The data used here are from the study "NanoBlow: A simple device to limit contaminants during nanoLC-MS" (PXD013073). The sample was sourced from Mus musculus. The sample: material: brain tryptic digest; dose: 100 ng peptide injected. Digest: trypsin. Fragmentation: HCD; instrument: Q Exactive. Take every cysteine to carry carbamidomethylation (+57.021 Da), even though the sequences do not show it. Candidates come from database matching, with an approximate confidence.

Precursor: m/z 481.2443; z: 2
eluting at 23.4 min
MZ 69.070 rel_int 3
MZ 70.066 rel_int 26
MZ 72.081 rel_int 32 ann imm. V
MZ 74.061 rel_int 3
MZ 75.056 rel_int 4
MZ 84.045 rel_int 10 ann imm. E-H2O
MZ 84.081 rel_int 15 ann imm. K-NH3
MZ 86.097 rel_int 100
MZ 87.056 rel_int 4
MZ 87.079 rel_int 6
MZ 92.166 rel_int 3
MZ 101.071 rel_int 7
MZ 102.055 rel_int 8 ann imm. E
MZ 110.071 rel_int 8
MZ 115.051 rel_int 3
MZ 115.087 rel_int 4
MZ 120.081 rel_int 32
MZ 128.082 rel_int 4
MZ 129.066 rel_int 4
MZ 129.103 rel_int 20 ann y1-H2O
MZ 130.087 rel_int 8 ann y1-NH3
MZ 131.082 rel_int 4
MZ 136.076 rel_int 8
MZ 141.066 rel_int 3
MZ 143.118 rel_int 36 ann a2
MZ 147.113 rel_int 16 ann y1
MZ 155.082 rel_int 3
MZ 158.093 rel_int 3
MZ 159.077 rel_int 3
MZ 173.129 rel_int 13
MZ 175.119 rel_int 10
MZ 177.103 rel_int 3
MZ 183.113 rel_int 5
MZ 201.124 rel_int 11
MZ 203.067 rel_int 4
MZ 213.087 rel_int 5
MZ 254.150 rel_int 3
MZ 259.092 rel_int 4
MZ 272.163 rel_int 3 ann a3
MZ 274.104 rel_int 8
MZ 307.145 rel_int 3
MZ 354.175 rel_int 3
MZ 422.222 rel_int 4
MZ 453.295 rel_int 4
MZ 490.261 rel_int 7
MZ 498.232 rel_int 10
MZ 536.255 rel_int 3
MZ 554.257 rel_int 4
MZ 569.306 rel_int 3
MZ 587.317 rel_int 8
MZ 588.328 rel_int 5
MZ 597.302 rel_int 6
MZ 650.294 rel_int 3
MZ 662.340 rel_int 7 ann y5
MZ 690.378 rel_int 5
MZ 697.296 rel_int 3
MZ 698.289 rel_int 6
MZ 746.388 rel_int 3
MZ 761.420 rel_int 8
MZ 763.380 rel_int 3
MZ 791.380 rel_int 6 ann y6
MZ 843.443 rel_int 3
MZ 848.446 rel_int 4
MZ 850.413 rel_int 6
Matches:
1. VAEEKEEK | 90%
Modified residues: none; Formula: C40H68N10O17; Calculated mass: 960.4764 Da; Bond coverage: 3 of 7; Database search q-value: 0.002; Protein match: Centrosome and spindle pole associated protein 1 (Cspp1, B2RX88); Location: 743-750; Protein's organism: Mus musculus; Order taken from the database: V1-A2, E4-E7